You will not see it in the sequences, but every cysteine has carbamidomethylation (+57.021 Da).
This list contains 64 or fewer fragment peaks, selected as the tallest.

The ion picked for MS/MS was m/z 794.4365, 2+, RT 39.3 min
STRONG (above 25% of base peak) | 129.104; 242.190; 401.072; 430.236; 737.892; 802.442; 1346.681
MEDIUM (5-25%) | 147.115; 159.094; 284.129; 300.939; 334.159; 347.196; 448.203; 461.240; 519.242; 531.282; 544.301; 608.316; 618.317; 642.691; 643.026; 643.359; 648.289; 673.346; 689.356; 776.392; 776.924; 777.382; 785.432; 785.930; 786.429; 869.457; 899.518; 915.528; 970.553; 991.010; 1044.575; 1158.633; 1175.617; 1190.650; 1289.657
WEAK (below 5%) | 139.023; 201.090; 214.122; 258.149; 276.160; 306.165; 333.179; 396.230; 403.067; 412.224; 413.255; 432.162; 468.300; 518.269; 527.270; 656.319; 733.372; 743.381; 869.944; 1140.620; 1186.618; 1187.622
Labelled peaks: y1-H2O 129.104, y1 147.115, b2 242.190, y2-H2O 258.149, y2 276.160, int. PGE 284.129, y3 333.179, b4-NH3 396.230, y4-H2O 412.224, b4 413.255, y4 430.236, int. GNME 432.162, b5-NH3 527.270, y5 531.282, b5 544.301, y6 618.317, b6-NH3 656.319, b6 673.346, y7 689.356, y14^2 737.892, parent-H2O^2 785.432, parent-NH3^2 785.930, b7 786.429, y8 802.442, b8 899.518, y9 915.528, b9 970.553, y10 1044.575, b11-H2O 1140.620, b11 1158.633, y11 1175.617, y12 1289.657, y13 1346.681
Top hit: LKGNMEIIASTPGEK
Certainty: very strong, 99%
Precursor error: +15.5 ppm; Explained intensity: 68%; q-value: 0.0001; Observed mass: 1586.858 Da; Stretches of unproven order: none

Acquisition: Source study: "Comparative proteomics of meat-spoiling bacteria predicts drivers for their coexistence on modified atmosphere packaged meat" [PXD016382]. Enzyme used for proteolysis: trypsin. MS2 spectra: HCD, acquired on Q Exactive HF-X.